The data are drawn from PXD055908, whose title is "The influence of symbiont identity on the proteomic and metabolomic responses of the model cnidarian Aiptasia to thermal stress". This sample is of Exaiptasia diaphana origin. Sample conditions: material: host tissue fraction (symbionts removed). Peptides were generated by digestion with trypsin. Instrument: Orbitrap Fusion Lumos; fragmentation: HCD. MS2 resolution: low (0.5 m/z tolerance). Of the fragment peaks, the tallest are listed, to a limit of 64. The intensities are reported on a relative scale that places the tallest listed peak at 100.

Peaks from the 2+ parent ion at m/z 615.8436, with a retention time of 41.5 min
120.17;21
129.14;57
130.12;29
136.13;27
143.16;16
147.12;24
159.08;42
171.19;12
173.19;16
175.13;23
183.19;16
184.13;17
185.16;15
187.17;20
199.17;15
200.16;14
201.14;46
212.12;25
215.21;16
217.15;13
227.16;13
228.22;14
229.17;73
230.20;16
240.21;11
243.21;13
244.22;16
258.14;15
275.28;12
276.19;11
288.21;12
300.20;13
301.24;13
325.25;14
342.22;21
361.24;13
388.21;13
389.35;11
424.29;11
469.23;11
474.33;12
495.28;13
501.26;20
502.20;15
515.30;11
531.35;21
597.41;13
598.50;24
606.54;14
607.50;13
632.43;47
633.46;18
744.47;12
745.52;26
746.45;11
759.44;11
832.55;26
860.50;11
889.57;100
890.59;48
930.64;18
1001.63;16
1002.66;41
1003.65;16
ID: NNLGSITGISVR
Confidence in the match: 0.99
Modifications: none; Molecular formula: C51H91N17O18; Error: -0.1 ppm; Explained intensity: 44%; Bonds covered: 9 of 11; From protein: Metalloendopeptidase (A0A913Y7V8); Position in protein: 350-361; Species: Exaiptasia diaphana; Measured neutral mass: 1229.673 Da; Residues whose order the peaks leave open: S10-V11
Assigned peaks:
ion	m/z
y9	889.57
b2	229.17
y9 iso1	890.59
y6	632.43
a2	201.14
y10	1002.66
y8	832.55
y7	745.52
b2-NH3	212.12
y1	175.13
y5	531.35
b3	342.22
y6 iso1	633.46
y10 iso1	1003.65
b3-NH3	325.25
y3	361.24
y4	474.33
b5-NH3	469.23
y7 iso1	746.45